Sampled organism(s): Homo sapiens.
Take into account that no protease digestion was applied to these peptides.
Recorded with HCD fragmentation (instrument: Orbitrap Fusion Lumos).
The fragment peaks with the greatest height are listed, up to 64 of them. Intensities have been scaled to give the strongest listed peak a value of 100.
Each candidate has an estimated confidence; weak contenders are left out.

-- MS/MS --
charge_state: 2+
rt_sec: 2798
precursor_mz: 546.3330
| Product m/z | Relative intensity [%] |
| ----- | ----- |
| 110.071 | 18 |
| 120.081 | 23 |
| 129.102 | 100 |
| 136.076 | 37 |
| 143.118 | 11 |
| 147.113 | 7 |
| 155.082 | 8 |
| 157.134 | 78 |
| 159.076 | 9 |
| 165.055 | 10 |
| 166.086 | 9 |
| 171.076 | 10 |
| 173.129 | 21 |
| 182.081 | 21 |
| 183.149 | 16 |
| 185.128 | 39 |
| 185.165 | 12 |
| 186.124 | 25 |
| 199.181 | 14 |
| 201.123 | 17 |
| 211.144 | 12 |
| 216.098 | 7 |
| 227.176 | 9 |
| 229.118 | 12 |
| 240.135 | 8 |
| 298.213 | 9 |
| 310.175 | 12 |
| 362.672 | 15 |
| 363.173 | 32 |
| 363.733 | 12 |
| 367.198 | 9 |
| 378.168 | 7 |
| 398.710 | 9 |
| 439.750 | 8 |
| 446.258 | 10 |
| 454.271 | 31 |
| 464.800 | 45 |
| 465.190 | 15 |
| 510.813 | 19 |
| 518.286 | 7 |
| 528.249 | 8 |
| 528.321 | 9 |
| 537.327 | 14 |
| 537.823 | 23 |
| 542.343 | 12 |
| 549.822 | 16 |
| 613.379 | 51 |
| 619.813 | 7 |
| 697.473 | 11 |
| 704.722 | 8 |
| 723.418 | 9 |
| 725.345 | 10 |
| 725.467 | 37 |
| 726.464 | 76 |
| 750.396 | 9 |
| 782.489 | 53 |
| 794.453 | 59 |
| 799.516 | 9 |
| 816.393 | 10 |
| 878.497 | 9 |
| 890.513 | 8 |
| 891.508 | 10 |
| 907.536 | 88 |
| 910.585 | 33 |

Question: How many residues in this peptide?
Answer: Peptide length = 10 residues.

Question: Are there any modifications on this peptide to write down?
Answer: None.

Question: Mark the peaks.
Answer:
182.081 → y1 +Y
310.175 → y2 +K
367.198 → y3 +G
723.418 → y6 +RSL
794.453 → y7 +A
907.536 → y8 +I
454.271 → y8^2+
510.813 → y9^2+ +L
185.128 → b2 +AL
298.213 → b3 +I
725.467 → b7
782.489 → b8 +G
910.585 → b9 +K
890.513 → y8-NH3
157.134 → a2
697.473 → a7
537.327 → parent-H2O^2+
537.823 → parent-NH3^2+
173.129 → internal SL-CO
186.124 → internal GK
199.181 → internal LI-CO
201.123 → internal SL
227.176 → internal LI
136.076 → imm Y

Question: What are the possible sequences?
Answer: ALIARSLGKY - almost certain

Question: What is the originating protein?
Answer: Large ribosomal subunit protein uL30 (RPL7, P18124), residues 173 to 182.

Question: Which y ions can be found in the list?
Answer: y1, y2, y3, y6, y7, y8 and y9.

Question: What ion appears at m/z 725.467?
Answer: That's b7 at m/z 725.467, in other words the first 7 residues (ALIARSL), charge 1+.

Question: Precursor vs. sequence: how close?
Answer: Compared with the calculated m/z (546.3322), the error amounts to +1.4 ppm.